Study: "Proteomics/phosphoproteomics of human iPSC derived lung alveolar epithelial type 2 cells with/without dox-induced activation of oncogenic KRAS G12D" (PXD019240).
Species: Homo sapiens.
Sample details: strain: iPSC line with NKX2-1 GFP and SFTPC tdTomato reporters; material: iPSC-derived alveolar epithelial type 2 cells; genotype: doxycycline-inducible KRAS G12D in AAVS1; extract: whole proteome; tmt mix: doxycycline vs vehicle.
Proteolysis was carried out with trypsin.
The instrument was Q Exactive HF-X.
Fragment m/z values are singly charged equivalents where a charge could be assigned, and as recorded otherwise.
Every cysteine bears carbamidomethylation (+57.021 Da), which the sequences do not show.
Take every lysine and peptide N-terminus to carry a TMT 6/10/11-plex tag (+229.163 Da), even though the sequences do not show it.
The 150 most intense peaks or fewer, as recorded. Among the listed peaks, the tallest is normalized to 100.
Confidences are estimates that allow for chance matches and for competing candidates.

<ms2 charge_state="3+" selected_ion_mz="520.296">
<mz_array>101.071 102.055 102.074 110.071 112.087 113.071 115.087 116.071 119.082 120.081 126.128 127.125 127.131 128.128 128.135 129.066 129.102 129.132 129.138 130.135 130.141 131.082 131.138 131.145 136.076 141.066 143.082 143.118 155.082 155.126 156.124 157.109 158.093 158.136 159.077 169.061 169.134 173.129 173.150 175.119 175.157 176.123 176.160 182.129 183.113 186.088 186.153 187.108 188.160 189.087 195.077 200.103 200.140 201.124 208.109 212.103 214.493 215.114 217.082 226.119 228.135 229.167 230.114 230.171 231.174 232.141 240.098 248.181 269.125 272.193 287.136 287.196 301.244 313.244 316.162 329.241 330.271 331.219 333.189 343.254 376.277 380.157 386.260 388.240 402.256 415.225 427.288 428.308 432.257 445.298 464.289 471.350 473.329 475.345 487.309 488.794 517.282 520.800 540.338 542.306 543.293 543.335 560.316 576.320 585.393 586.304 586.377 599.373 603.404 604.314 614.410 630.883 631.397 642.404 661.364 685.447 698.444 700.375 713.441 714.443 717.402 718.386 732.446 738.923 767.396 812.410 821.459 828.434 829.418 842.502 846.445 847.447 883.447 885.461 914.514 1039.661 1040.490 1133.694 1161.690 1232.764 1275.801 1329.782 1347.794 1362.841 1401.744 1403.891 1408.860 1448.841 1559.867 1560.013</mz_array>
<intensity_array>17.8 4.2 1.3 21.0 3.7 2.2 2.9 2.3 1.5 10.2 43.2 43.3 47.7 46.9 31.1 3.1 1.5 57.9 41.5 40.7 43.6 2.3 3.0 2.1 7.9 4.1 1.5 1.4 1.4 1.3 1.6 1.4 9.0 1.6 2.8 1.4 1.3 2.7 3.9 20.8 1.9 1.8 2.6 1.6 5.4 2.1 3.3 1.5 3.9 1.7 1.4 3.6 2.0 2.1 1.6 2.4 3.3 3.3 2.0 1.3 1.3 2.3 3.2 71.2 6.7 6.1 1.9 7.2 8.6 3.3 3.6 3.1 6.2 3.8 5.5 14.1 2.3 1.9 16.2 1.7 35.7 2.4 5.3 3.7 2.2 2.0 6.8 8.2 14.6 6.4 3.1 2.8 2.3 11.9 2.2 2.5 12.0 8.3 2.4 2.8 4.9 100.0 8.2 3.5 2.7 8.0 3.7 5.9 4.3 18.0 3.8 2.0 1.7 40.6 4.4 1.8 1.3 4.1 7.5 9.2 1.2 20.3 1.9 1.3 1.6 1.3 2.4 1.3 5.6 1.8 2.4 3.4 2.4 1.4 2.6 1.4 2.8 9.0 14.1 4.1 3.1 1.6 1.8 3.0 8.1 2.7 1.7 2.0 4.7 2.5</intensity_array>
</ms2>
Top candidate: VVDVAQGTQVTGR
Certainty: 0.99
Molecular formula: C63[13C]4H116N19[15N]O22; Matched intensity: 67%; Bond coverage: 12 of 12; Source protein: Proliferation-associated protein 2G4 (PA2G4, Q9UQ80); Residues: 126-138; Organism: Homo sapiens; Residues whose order the peaks leave open: none
Peak assignments: 101.071 -> imm(Q) | 102.074 -> imm(Q) M+1 | 112.087 -> imm(R-NH3) | 126.128 -> reporter ion | 127.125 -> reporter ion | 127.131 -> reporter ion | 128.128 -> reporter ion | 128.135 -> reporter ion | 129.132 -> reporter ion | 129.138 -> reporter ion | 130.135 -> reporter ion | 130.141 -> reporter ion | 131.138 -> reporter ion | 131.145 -> reporter ion | 157.109 -> y1-H2O | 158.093 -> y1-NH3 | 175.119 -> y1 | 176.123 -> y1 M+1 | 215.114 -> y2-NH3 | 230.171 -> intact tag | 231.174 -> intact tag M+1 | 232.141 -> y2 | 269.125 -> internal-QGT-H2O | 287.136 -> internal-QGT | 301.244 -> a1 | 316.162 -> y3-NH3 | 329.241 -> b1 | 333.189 -> y3 | 428.308 -> b2 | 432.257 -> y4 | 542.306 -> y5-H2O | 543.293 -> y5-NH3 | 543.335 -> b3 | 560.316 -> y5 | 614.410 -> a4 | 642.404 -> b4 | 661.364 -> y6 | 685.447 -> a5 | 700.375 -> y7-H2O | 713.441 -> b5 | 718.386 -> y7 | 828.434 -> y8-H2O | 829.418 -> y8-NH3 | 846.445 -> y8